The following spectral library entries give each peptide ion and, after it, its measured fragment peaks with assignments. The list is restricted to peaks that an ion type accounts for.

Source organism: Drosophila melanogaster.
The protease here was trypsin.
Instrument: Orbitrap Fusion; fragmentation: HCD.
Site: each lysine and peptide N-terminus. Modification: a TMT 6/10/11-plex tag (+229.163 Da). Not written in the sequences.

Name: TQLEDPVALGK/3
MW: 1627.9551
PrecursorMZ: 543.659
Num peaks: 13
230.170 46 cleaved tag
312.155 12 int(DPV)
331.218 7 b1
376.276 47 y1
433.297 93 y2
459.276 26 b2
546.381 38 y3
572.361 24 b3
617.418 51 y4
701.403 20 b4
798.421 6 b5-H2O
816.430 100 b5
1012.551 7 b7
Probability: 99%

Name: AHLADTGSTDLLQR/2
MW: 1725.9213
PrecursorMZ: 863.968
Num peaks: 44
158.092 5 y1-NH3
175.119 38 y1
223.155 14 int(HL-CO)
230.170 69 cleaved tag
242.150 4 int(LQ)
251.150 13 int(HL)
273.212 31 a1
286.151 15 y2-NH3
301.207 63 b1
303.177 8 y2
399.235 6 y3-NH3
410.271 34 a2
416.261 8 y3
437.214 6 int(HLAD)
438.266 82 b2
439.240 5 b7-H2O 2+
448.245 5 b7 2+
482.755 6 b8-H2O 2+
491.761 4 b8 2+
512.318 4 y4-NH3
523.355 13 a3
529.345 100 y4
551.350 38 b3
590.793 11 b10-H2O 2+
599.798 30 b10 2+
622.387 20 b4
627.345 4 y5-NH3
644.372 6 y5
737.414 41 b5
745.419 4 y6
832.453 4 y7
838.461 4 b6
889.473 12 y8
895.482 5 b7
972.512 4 y9-H2O
990.521 70 y9
1088.522 4 y10-NH3
1105.547 17 y10
1158.572 4 y11-H2O
1176.584 47 y11
1198.589 29 b10
1289.668 29 y12
1311.674 6 b11
1426.727 16 y13
Probability: 99%

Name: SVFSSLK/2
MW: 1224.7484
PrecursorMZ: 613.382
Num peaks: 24
230.170 100 cleaved tag
289.207 13 a1
317.202 45 b1
376.276 46 y1
388.276 21 a2
398.260 4 b2-H2O
416.271 35 b2
489.360 16 y2
535.345 8 a3
563.339 26 b3
576.392 21 y3
604.377 11 parent-H2O 2+
622.376 4 a4
632.361 3 b4-H2O
650.372 21 b4
663.424 35 y4
709.409 6 a5
719.393 10 b5-H2O
737.404 25 b5
810.493 41 y5
822.493 6 a6
832.478 6 b6-H2O
850.490 13 b6
909.561 18 y6
Probability: 99%

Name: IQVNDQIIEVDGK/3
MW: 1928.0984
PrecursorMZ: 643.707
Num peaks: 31
199.181 3 int(II-CO)
215.139 7 int(IE-CO)
227.175 2 int(II)
230.077 8 int(ND)
230.170 36 cleaved tag
243.134 12 int(IE)
244.093 7 int(DQ)
315.259 4 a1
329.146 4 int(VND)
343.254 13 b1
358.136 4 int(NDQ)
376.276 17 y1
433.297 77 y2
471.313 44 b2
530.314 3 y3-H2O
542.387 4 a3
548.324 68 y3
570.381 32 b3
647.393 41 y4
684.424 24 b4
758.425 9 y5-H2O
776.436 40 y5
799.452 49 b5
889.520 23 y6
899.516 12 a6
910.482 3 b6-NH3
927.510 100 b6
1012.599 6 a7
1023.567 3 b7-NH3
1040.594 32 b7
1153.680 3 b8
Probability: 99%